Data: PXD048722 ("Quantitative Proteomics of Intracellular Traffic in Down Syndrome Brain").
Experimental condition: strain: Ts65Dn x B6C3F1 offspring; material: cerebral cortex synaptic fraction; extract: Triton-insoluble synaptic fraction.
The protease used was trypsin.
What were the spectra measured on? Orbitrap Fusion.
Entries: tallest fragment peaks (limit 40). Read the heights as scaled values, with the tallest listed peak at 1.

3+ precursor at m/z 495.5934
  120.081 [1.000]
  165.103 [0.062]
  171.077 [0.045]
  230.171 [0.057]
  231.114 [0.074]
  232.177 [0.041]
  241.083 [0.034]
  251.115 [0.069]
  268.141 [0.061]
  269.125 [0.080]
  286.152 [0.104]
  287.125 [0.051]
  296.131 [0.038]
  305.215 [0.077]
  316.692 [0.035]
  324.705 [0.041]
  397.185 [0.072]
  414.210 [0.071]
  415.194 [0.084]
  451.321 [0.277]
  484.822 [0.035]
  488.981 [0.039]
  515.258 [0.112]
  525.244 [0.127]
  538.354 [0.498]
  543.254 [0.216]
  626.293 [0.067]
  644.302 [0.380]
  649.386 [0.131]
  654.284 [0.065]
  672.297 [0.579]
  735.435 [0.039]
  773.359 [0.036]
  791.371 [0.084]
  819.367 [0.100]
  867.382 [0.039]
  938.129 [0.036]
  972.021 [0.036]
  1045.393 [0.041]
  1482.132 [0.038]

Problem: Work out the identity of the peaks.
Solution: 451.32 (y1); 538.35 (y2); 286.15 (b2); 415.19 (b3); 543.25 (b4); 672.30 (b5); 819.37 (b6); 649.39 (y3-NH3); 324.71 (y3-H2O++); 268.14 (b2-H2O); 269.13 (b2-NH3); 397.19 (b3-H2O); 525.24 (b4-H2O); 654.28 (b5-H2O); 515.26 (a4); 644.30 (a5); 791.37 (a6); 414.21 (REQ internal); 120.08 (immonium F); 305.22 (cleaved tag)

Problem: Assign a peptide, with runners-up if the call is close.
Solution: EREQEFQSK[TMTpro]
Est. probability: 99%

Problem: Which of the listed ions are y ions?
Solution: y1 and y2.

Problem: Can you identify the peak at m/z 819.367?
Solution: Identity of m/z 819.367: b6 - the first 6 residues (EREQEF), charge 1+.

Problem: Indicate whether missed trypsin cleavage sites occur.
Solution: 1, after R2.